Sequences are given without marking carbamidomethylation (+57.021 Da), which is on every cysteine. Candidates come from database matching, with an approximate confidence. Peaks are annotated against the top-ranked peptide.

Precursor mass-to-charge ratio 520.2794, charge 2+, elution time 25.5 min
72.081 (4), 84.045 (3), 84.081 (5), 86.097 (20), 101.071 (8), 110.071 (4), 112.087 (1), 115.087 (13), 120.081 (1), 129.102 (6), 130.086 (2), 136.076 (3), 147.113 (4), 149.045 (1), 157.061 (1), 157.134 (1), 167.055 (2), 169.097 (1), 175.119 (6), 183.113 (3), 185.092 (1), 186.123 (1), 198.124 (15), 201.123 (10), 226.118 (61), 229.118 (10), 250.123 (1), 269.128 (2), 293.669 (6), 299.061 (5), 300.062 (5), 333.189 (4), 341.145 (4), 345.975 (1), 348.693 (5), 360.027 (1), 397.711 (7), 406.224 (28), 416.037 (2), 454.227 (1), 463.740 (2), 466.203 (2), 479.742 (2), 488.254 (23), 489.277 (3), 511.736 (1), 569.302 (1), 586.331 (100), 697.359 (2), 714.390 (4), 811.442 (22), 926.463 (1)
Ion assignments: 175.119 y_1, 333.189 y_3, 489.277 y_5, 586.331 y_6, 293.669 y_6²⁺, 714.390 y_7, 811.442 y_8, 406.224 y_8²⁺, 926.463 y_9, 463.740 y_9²⁺, 229.118 b_2, 454.227 b_4, 569.302 y_6-NH3, 697.359 y_7-NH3, 348.693 y_7-H2O²⁺, 397.711 y_8-NH3²⁺, 201.123 a_2, 198.124 int(PQ-CO), 226.118 int(PQ), 341.145 int(DPQ), 72.081 Imm-V, 84.045 Imm-Q-NH3, 86.097 Imm-L/I, 101.071 Imm-Q, 112.087 Imm-R-NH3
Peptide: IDPQPGVGTR
Confidence: near certain, 99%
Modifications: none
Theoretical neutral mass: 1038.5458 Da
Explained intensity: 77%
Bonds covered: 7 of 9
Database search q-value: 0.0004
Neutral mass: 1038.544 Da

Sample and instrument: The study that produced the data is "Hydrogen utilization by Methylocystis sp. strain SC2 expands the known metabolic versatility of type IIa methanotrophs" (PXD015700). The sample derives from Methylocystis hydrogenophila. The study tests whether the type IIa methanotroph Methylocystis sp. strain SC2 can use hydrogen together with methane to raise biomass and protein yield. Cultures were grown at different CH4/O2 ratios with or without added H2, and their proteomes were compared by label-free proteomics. Sample details: strain: SC2; material: cells. Enzymatic digestion was performed using trypsin. Note that the instrument was Q Exactive.